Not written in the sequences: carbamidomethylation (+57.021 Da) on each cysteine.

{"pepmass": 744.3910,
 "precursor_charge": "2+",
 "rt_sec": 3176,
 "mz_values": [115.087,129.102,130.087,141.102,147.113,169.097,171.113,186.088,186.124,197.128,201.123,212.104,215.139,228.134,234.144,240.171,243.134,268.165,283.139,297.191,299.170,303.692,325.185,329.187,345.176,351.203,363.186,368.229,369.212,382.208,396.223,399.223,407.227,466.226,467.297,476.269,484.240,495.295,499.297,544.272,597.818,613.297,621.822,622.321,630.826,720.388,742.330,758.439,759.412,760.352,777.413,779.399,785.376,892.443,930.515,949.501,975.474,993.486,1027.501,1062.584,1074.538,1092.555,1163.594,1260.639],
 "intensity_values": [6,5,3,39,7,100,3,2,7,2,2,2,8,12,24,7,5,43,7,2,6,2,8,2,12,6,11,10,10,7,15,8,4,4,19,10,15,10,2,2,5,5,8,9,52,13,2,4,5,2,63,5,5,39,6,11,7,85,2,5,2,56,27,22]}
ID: GGLPAVTDGPFLESK - high
PTMs: none
Formula: C67H106N16O22
Theoretical neutral mass: 1486.7668 Da
Mass error: +0.5 ppm
Share of listed intensity explained: 85%
Bonds covered: 11 of 14
Protein: YCII-related domain-containing protein (RAM_35290, A0A9R0P3I4)
Location: 61-75
Assigned peaks: 129.10 = y1-H2O, 130.09 = y1-NH3, 141.10 = internal PA-CO, 147.11 = y1, 169.10 = internal PA, 171.11 = internal GL, 201.12 = internal VT, 215.14 = internal LE-CO, 228.13 = b3, 234.14 = y2, 243.13 = internal LE, 268.17 = internal GLP, 297.19 = a4, 325.19 = b4, 345.18 = y3-H2O, 363.19 = y3, 368.23 = a5, 369.21 = internal PAVT, 396.22 = b5, 467.30 = a6, 476.27 = y4, 484.24 = internal PAVTD, 495.30 = b6, 621.82 = y12-H2O 2+, 622.32 = y12-H2O 2+ M+1, 630.83 = y12 2+, 720.39 = y6, 777.41 = y7, 892.44 = y8, 975.47 = y9-H2O, 993.49 = y9, 1074.54 = y10-H2O, 1092.56 = y10, 1163.59 = y11, 1260.64 = y12

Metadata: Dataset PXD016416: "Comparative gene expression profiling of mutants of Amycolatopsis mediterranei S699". Biological source: Amycolatopsis mediterranei S699. Experimental condition: material: cells. Digestion: trypsin. Instrument | Q Exactive.